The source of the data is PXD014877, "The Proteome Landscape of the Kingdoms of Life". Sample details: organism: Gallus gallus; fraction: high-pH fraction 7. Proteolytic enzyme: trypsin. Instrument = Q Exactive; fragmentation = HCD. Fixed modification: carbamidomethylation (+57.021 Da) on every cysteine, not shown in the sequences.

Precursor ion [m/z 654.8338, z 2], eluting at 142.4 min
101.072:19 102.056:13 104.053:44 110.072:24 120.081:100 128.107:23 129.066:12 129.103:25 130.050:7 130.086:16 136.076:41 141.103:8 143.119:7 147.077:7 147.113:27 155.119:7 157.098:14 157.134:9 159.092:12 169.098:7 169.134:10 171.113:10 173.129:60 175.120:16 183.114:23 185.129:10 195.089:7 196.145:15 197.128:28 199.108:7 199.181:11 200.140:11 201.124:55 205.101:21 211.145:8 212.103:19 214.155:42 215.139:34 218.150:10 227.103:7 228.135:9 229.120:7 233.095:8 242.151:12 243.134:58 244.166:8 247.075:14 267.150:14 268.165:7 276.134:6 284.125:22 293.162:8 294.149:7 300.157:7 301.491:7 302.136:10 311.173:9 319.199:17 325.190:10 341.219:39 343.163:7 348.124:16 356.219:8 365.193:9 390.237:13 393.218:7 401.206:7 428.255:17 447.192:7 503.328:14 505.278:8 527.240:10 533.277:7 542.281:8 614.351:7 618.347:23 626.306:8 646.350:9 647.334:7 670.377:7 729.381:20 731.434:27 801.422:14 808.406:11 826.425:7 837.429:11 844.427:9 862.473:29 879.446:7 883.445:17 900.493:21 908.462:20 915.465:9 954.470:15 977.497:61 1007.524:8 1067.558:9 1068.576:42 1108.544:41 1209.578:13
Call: VTMDMLDLATAK, 99%
Molecular formula: C55H97N13O19S2
Calculated mass: 1307.6465 Da
Precursor error: +5.0 ppm
Bond coverage: 10 of 11
Protein match: ATP synthase F(1) complex subunit delta, mitochondrial (ATP5D, A0A1D5NW93)
Location: 113-124
Observed mass: 1307.653 Da
Specificity: one end was not made by the enzyme
Matched peaks: 147.113 (y1), 218.150 (y2), 319.199 (y3), 390.237 (y4), 618.347 (y6), 731.434 (y7), 862.473 (y8), 977.497 (y9), 1108.544 (y10), 1209.578 (y11), 201.124 (b2), 447.192 (b4), 129.103 (y1-H2O), 130.086 (y1-NH3), 200.140 (y2-H2O), 183.114 (b2-H2O), 173.129 (a2), 300.157 (DLA internal), 348.124 (TMD internal), 401.206 (DLAT internal), 104.053 (Imm-M)